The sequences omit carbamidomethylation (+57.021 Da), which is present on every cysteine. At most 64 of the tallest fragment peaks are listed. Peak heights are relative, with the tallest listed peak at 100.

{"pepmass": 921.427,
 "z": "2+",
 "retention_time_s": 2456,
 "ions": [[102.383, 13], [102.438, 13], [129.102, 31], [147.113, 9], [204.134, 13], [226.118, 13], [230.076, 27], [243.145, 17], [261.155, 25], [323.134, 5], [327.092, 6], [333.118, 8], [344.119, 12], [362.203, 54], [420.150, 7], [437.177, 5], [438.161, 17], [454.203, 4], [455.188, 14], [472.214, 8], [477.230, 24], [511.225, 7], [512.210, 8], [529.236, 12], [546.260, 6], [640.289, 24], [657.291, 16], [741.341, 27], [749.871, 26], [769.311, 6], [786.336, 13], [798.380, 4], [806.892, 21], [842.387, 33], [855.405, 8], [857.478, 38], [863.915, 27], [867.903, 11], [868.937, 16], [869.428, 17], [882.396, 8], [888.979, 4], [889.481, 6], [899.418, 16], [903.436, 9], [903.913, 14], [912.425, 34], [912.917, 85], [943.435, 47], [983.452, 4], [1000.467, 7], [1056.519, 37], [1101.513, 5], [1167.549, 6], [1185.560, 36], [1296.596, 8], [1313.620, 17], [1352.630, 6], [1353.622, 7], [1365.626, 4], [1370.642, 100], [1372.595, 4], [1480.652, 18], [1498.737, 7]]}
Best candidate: DNNKGQELTTTYDTGGK (prob. 99%)
Mods: none
Theoretical neutral mass: 1840.8439 Da
Matched intensity: 82%
Bond coverage: 16 of 16
Measured neutral mass: 1840.839 Da
Assigned peaks:
ion	m/z
y1	147.11
y2	204.13
y3	261.16
y4	362.20
y5	477.23
y6	640.29
y7	741.34
y8	842.39
y9	943.44
y10	1056.52
y11	1185.56
y12	1313.62
y13	1370.64
y14	1498.74
y14++	749.87
y15++	806.89
y16++	863.92
b2	230.08
b3	344.12
b4	472.21
b5	529.24
b6	657.29
b7	786.34
b8	899.42
b9	1000.47
b10	1101.51
b12	1365.63
b13	1480.65
y1-H2O	129.10
y3-H2O	243.15
y11-H2O	1167.55
y12-NH3	1296.60
y13-H2O	1352.63
y13-NH3	1353.62
y15-NH3++	798.38
y16-NH3++	855.41
b3-NH3	327.09
b4-H2O	454.20
b4-NH3	455.19
b5-H2O	511.23
b5-NH3	512.21
b7-NH3	769.31
b8-NH3	882.40
p-H2O++	912.43
p-NH3++	912.92

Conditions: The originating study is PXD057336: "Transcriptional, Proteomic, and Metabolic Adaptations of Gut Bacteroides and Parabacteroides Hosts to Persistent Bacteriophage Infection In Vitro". Digestion of the proteins employed trypsin. Note that the data were acquired on Orbitrap Exploris 480 with HCD fragmentation.